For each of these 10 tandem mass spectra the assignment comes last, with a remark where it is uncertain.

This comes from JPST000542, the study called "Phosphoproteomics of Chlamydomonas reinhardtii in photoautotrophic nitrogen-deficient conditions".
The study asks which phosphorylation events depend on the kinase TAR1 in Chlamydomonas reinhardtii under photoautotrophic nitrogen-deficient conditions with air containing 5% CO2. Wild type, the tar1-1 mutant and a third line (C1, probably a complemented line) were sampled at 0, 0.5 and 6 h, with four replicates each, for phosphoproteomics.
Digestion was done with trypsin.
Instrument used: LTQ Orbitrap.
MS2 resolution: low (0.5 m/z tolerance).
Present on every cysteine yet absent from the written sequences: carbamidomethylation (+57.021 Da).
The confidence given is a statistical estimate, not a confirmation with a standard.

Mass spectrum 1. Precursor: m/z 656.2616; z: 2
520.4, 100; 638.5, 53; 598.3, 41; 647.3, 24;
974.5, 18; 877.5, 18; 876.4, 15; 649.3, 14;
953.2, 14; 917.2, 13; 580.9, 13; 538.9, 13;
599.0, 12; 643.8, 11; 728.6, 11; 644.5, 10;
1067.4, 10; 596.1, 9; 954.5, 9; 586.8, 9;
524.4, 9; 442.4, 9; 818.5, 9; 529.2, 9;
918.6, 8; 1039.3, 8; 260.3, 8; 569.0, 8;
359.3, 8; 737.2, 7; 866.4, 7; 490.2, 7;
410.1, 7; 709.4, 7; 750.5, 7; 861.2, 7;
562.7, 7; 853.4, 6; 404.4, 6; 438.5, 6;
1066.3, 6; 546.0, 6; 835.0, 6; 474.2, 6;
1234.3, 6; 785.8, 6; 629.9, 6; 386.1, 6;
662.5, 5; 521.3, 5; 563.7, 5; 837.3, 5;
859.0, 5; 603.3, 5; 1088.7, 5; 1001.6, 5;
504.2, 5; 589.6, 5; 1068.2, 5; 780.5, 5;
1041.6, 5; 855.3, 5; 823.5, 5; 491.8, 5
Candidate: SSYGS(ph)M(ox)EDVLK
How sure: 0.98
Identified fragments:
y2 260.3
y3 359.3
y7-H3PO4(2+) 410.1
y4 474.2
y9-H3PO4(2+) 520.4
y5 603.3
precursor-H2O(2+) 647.3
y6 750.5
b8-H3PO4 855.3
y8-H3PO4 876.4
y7 917.2
b8 953.2
b9-H3PO4 954.5
y8 974.5
y9-H3PO4 1039.3
b10-H3PO4 1067.4

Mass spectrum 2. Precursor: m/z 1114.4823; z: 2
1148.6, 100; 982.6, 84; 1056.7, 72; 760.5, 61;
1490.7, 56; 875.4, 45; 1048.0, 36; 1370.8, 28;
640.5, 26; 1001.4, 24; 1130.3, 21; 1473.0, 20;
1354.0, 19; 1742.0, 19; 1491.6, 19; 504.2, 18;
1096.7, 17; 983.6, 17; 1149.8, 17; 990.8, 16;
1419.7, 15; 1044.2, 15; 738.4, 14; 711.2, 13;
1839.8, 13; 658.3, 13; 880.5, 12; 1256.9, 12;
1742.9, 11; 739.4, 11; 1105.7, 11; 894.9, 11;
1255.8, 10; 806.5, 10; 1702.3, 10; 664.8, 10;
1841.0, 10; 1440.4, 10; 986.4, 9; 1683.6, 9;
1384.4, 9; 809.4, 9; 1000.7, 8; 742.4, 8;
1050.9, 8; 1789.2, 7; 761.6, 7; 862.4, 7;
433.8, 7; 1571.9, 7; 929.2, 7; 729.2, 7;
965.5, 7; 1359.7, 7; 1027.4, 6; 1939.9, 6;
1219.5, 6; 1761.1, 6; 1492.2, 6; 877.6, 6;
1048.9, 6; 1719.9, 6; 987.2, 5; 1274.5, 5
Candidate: WRS(ph)IDAGVDASDDQQDITR
How sure: 0.99
Identified fragments:
b5-H3PO4 640.5
b5 738.4
y6-H2O 742.4
y6 760.5
y6 M+1 761.6
b6 809.4
y7 875.4
b8 965.5
b9-H3PO4 982.6
b9-H3PO4 M+1 983.6
precursor-H2O(2+) 1105.7
y10 1148.6
b12-H3PO4 1255.8
b13-H3PO4 1370.8
y13 1419.7
y14 1490.7
y14 M+1 1491.6
b16 1839.8

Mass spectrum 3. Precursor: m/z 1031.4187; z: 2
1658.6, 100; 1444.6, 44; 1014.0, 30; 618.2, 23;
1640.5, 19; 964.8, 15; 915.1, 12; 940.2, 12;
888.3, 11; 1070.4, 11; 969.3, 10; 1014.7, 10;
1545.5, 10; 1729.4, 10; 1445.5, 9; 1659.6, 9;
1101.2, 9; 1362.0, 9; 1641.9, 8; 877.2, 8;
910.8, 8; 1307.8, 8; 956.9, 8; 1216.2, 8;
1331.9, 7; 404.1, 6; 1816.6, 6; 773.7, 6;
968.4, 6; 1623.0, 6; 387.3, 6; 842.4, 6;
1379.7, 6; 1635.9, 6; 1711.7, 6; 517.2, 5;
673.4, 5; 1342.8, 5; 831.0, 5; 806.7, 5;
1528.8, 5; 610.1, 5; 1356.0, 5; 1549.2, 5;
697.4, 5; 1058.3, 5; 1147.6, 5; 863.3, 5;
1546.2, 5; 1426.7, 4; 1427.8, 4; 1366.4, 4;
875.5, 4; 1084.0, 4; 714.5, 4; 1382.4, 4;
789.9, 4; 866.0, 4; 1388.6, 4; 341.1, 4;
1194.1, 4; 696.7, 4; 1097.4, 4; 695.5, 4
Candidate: NT(ph)PNSM(ox)SSADDDITIASNL
How sure: 0.45
Other possibilities: NTPNS(ph)M(ox)SSADDDITIASNL 0.30; NTPNSM(ox)S(ph)SADDDITIASNL 0.15; NTPNSM(ox)SS(ph)ADDDITIASNL 0.10
These differ only in where the modification sits.
Identified fragments (top candidate):
y4 404.1
y5 517.2
y6 618.2
b9-H3PO4 888.3
b8 915.1
b9-NH3 969.3
y10-H2O 1058.3
b10 1101.2
y11 1147.6
b11 1216.2
b13 1444.6
b13 M+1 1445.5
b14 1545.5
b15-H2O 1640.5
b15 1658.6
b15 M+1 1659.6
b16-H2O 1711.7
b16 1729.4
b17 1816.6

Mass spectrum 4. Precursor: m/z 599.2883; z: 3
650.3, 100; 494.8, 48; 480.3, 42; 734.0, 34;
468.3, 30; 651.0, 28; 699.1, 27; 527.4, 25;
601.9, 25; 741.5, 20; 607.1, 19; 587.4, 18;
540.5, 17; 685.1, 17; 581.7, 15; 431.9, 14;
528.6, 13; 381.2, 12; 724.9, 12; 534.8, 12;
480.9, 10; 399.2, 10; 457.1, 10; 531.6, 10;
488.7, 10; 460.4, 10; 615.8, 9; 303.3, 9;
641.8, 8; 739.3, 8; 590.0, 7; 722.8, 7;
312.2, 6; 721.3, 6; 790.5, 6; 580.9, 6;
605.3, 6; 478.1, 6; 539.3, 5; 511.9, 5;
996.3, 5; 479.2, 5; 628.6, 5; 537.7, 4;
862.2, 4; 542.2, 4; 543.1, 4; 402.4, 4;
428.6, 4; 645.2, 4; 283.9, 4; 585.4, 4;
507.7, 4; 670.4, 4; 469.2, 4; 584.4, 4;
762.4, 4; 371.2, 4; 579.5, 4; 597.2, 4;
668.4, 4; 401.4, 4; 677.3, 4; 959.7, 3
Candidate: DTLS(ph)PTAAPWAHPVPR
How sure: 0.99
Identified fragments:
y5(2+) 303.3
b3-H2O 312.2
y3 371.2
b4-H3PO4 399.2
y7(2+) 431.9
y4 468.3
y4 M+1 469.2
y8(2+) 480.3
y14-H3PO4(3+) 494.8
b10-H3PO4(2+) 511.9
y14(3+) 527.4
y5-H2O or b11-H2O(2+) 587.4
b6-H3PO4 597.2
y11(2+) 601.9
y5 605.3
b12-H3PO4(2+) 615.8
y12(2+) 650.3
b7-H3PO4 668.4
b6-H2O 677.3
y13-H3PO4(2+) 685.1
y13-H2O(2+) 724.9
y13(2+) 734.0
b8-H3PO4 739.3
y14-H3PO4(2+) 741.5
b15-H3PO4(2+) 762.4
y14(2+) 790.5
y8 959.7

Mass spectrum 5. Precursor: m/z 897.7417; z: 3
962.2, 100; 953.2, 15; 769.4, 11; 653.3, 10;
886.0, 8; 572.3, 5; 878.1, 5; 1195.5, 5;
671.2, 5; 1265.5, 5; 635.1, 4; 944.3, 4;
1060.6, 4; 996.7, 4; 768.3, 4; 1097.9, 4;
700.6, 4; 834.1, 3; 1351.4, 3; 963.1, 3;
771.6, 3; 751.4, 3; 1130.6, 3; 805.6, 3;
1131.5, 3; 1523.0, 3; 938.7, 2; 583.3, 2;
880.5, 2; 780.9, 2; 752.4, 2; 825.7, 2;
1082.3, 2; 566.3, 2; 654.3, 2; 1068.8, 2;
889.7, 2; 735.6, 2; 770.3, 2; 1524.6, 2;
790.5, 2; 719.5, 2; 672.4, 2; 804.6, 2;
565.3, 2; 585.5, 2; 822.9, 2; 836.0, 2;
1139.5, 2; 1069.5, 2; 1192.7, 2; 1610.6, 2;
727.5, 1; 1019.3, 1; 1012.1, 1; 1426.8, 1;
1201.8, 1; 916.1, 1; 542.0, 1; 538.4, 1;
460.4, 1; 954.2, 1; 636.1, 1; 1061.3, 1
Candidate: ATS(ph)SQDVPASDDGPGGSPTALKPALQGS
How sure: 0.35
Other possibilities: ATSS(ph)QDVPASDDGPGGSPTALKPALQGS 0.35; AT(ph)SSQDVPASDDGPGGSPTALKPALQGS 0.20
These differ only in where the modification sits.
Identified fragments (top candidate):
b6-NH3 653.3
b6-NH3 M+1 654.3
y7 700.6
b7-H2O 751.4
b7 769.4
b7 M+1 770.3
y18-H2O(2+) 825.7
y19(2+) 878.1
y21-H2O(2+) 953.2
y21(2+) 962.2
b21(2+) 996.7
b26(2+) 1265.5

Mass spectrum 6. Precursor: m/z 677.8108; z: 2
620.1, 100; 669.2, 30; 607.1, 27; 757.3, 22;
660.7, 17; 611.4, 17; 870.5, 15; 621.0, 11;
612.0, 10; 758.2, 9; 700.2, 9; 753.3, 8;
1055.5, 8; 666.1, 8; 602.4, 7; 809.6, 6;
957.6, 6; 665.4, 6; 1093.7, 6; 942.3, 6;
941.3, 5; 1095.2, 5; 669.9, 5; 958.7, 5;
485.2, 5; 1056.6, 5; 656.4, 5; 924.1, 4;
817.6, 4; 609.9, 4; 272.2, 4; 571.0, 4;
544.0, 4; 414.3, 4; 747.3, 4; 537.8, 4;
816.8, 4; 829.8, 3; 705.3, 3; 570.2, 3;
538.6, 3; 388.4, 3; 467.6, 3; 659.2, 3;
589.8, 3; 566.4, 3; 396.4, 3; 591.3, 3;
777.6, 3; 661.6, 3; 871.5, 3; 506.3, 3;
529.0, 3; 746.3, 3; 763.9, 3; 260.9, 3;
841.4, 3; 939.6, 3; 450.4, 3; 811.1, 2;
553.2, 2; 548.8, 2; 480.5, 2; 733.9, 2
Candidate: WLNALGGNTS(ph)NK
How sure: 0.60
Other possibilities: WLNALGGNT(ph)SNK 0.40
These differ only in where the modification sits.
Identified fragments (top candidate):
a2 272.2
b3-H2O 396.4
b3 414.3
b4 485.2
y6-H3PO4 602.4
y7-H3PO4 659.2
precursor-H2O(2+) 669.2
y6 700.2
y7 757.3
y7 M+1 758.2
y8 870.5
y8 M+1 871.5
y9 941.3
y10-H3PO4 957.6
y10 1055.5
y10 M+1 1056.6

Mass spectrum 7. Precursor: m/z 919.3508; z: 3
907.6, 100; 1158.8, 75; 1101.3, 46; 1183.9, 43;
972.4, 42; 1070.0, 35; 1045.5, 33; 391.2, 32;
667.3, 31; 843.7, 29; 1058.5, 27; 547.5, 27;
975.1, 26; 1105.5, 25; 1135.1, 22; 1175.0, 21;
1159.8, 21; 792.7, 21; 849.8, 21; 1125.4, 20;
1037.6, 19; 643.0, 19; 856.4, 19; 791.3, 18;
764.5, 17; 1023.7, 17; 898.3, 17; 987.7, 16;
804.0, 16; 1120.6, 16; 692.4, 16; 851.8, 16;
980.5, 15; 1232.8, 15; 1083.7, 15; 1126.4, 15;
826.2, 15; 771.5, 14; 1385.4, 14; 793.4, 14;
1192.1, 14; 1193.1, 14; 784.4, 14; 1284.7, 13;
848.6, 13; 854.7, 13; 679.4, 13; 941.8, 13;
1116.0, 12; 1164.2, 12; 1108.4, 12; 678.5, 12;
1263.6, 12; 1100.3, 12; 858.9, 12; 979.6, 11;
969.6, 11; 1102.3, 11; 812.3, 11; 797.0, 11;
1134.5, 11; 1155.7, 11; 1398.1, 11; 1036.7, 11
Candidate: YFDLQDM(ox)ENT(ph)TGSWDM(ox)YGVDEK
How sure: 0.50
Other possibilities: YFDLQDM(ox)ENTT(ph)GSWDM(ox)YGVDEK 0.25; YFDLQDM(ox)ENTTGS(ph)WDM(ox)YGVDEK 0.10
These differ only in where the modification sits.
Identified fragments (top candidate):
y3 391.2
y5 547.5
b5 667.3
y6-H2O 692.4
b6-H2O 764.5
y13(2+) 792.7
y14(2+) 849.8
y8 972.4
b16-H3PO4(2+) 975.1
y17(2+) 1045.5
b8 1058.5
b17(2+) 1105.5
y9 1158.8
y9 M+1 1159.8
b19(2+) 1183.9
b20-H3PO4(2+) 1192.1

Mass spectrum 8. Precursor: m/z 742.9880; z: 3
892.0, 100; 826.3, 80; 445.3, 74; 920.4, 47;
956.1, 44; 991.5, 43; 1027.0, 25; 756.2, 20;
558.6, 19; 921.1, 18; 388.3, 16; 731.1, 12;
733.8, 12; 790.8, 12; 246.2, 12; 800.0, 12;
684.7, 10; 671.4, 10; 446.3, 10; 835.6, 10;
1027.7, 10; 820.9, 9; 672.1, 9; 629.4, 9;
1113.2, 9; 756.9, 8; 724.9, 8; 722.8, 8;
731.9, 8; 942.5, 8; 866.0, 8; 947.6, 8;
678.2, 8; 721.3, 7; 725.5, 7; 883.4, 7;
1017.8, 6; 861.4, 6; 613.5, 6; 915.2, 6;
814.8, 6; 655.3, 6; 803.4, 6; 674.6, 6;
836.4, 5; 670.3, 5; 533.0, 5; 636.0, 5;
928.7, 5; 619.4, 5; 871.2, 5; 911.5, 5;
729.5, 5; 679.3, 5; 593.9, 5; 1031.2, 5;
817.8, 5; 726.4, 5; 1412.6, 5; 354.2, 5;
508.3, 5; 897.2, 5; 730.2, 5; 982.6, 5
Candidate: S(ph)GGLGGAATDDDAEDVSALGAAAR
How sure: 0.70
Other possibilities: SGGLGGAAT(ph)DDDAEDVSALGAAAR 0.15; SGGLGGAATDDDAEDVS(ph)ALGAAAR 0.05
These differ only in where the modification sits.
Identified fragments (top candidate):
y2 246.2
b5-H3PO4 354.2
y4 388.3
y5 445.3
y5 M+1 446.3
y7 629.4
y14-H2O(2+) 672.1
y15-H2O(2+) 729.5
b16(2+) 756.2
b17-H2O(2+) 790.8
b17(2+) 800.0
b18-H2O(2+) 826.3
b18(2+) 835.6
b19(2+) 892.0
b20-H2O(2+) 911.5
b20(2+) 920.4
b22-H3PO4(2+) 942.5
b21(2+) 956.1
b22(2+) 991.5
b23(2+) 1027.0
b15 1412.6

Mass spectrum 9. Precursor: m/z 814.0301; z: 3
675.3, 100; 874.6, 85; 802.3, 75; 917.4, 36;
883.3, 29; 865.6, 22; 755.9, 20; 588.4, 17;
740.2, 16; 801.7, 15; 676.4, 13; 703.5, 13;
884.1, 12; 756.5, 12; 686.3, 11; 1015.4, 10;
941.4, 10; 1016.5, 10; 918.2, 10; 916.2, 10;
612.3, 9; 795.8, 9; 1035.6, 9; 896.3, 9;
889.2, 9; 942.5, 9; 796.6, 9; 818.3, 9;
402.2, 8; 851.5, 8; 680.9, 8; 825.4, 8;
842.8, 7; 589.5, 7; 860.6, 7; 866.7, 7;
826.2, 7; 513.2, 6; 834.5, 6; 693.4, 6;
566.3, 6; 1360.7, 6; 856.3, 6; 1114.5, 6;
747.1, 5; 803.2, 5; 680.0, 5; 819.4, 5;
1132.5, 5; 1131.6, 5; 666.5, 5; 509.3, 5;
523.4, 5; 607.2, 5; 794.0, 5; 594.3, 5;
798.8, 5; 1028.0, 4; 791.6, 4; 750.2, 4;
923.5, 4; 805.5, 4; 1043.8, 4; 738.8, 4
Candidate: SLS(ph)PAAGGPSGWNTSTTLPSSNDR
How sure: 0.75
Other possibilities: S(ph)LSPAAGGPSGWNTSTTLPSSNDR 0.10
These differ only in where the modification sits.
Identified fragments (top candidate):
b6-H3PO4 509.3
b7-H3PO4 566.3
b6 607.2
y6 675.3
y6 M+1 676.4
y13(2+) 740.2
b9 818.3
b9 M+1 819.4
b18-H3PO4(2+) 834.5
y16-H2O(2+) 851.5
y16(2+) 860.6
b18-H2O(2+) 874.6
b18(2+) or b19-H3PO4(2+) 883.3
y17(2+) 889.2
y18(2+) 917.4

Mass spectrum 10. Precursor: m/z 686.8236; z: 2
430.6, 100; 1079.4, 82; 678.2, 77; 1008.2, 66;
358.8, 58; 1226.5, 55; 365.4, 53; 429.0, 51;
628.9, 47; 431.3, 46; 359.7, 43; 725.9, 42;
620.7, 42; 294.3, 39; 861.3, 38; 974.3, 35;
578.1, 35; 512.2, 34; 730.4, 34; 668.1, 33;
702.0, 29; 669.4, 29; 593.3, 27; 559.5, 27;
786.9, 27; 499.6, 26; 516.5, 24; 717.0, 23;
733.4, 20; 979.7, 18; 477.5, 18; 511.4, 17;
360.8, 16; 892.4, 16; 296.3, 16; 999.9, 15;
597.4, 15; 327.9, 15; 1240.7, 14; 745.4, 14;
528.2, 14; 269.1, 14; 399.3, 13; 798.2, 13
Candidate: (ac)-AVDALS(ph)SELAFK
How sure: 0.60
Other possibilities: (ac)-AVDALSS(ph)ELAFK 0.40
These differ only in where the modification sits.
Identified fragments (top candidate):
y2 294.3
b3 327.9
y3 365.4
b4 399.3
y7(2+) 431.3
b5 512.2
precursor-H2O(2+) 678.2
y7 861.3
y8 974.3
b9 1008.2
b10 1079.4
b11 1226.5